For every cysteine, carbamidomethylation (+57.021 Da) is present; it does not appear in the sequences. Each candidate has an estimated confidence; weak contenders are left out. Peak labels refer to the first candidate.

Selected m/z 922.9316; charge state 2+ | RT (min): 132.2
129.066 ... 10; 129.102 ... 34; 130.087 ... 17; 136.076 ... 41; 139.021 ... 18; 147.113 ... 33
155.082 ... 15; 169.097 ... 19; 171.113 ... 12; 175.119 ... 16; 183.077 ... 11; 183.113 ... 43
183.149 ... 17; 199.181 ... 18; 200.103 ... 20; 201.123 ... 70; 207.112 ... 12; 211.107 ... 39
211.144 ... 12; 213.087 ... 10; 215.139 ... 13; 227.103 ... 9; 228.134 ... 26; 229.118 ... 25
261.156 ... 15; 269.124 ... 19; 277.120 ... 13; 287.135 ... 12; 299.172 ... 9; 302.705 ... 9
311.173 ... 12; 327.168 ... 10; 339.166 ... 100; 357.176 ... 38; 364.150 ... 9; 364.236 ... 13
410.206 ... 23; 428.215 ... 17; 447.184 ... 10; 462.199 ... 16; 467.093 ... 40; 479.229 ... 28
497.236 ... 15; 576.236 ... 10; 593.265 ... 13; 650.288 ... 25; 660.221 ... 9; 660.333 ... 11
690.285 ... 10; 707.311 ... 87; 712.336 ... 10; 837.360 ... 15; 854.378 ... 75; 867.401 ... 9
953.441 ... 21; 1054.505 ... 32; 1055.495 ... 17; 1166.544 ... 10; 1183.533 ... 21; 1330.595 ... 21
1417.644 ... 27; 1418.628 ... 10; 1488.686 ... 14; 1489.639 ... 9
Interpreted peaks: 339.166 = b3-H2O; 707.311 = y6; 854.378 = y7; 201.123 = a2; 211.107 = b2-H2O; 357.176 = b3; 129.102 = y1-H2O; 147.113 = y1; 1054.505 = y9; 479.229 = y3; 1417.644 = y12; 228.134 = internal VQ; 229.118 = b2; 650.288 = y5; 410.206 = b4-H2O; 953.441 = y8; 1183.533 = y10; 1330.595 = y11; 200.103 = internal QA; 269.124 = internal QAS-H2O; 428.215 = b4; 130.087 = y1-NH3; 462.199 = y3-NH3; 837.360 = y7-NH3; 261.156 = y2; 497.236 = b5-H2O; 1488.686 = y13; 593.265 = y4; 277.120 = internal FE; 287.135 = internal QAS; 576.236 = y4-NH3; 690.285 = y6-NH3; 299.172 = internal VQA; 364.150 = internal SFE
Suggested sequence: EVQASFETVFGGNW[Dioxidation]NK (0.90)
Modified residues: dioxidation on W14
Calculated monoisotopic mass: 1843.8377 Da
Mass error: +5.9 ppm
Bonds covered: 14 of 15

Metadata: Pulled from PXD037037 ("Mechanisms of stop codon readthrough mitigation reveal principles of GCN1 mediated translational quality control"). Species listed for the study: Caenorhabditis elegans and Homo sapiens. Digestion was done with trypsin. Mass spectrometer: Q Exactive HF. Fragmentation method: HCD.